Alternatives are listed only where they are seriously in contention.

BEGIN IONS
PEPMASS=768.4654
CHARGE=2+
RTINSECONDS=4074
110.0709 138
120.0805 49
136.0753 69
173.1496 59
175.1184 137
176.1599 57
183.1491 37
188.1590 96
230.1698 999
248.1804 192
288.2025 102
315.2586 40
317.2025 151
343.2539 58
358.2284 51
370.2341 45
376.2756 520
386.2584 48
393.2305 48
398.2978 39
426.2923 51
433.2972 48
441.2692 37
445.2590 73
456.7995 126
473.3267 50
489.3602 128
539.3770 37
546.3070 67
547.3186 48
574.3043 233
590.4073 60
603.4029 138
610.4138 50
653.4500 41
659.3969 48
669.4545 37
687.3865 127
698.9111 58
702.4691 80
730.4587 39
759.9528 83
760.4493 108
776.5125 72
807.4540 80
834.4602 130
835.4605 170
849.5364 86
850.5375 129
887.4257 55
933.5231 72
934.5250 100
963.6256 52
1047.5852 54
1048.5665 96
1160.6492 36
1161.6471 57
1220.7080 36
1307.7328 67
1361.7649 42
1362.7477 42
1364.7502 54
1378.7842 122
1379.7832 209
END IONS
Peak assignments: imm. F at 120.0805 | tag ion at 230.1698 | b1+ at 317.2025 | y1+ at 376.2756 | b2+ at 445.2590 | y2+ at 489.3602 | a3+ at 546.3070 | b3+ at 574.3043 | y3+ at 603.4029 | a4+ at 659.3969 | b4+ at 687.3865 | y4+ at 702.4691 | precursor-NH3++ at 759.9528 | precursor-NH3++ isotope at 760.4493 | b5+ at 834.4602 | y5+ at 849.5364 | b6+ at 933.5231 | b8+ at 1160.6492
Proposed peptide: [TMT6plex]-SQEIFVNLK[TMT6plex], secure
Modifications: a TMT 6/10/11-plex tag on the N-terminus and a TMT 6/10/11-plex tag on K9 | Elemental formula: C65[13C]8H120N14[15N]2O19 | Error: +2.5 ppm | Matched intensity: 48% | Cleavages seen: 8 of 8 | Order not fixed by the main ion series: none

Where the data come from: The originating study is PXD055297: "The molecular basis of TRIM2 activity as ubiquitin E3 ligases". Species listed for the study: Homo sapiens and Mus musculus. Sample conditions: method: TMT isobaric labelling, high pH reversed-phase fractionation, nanoLC-MS/MS DDA; fraction: fraction 3. Proteolysis was carried out with trypsin. The fragments were produced by HCD.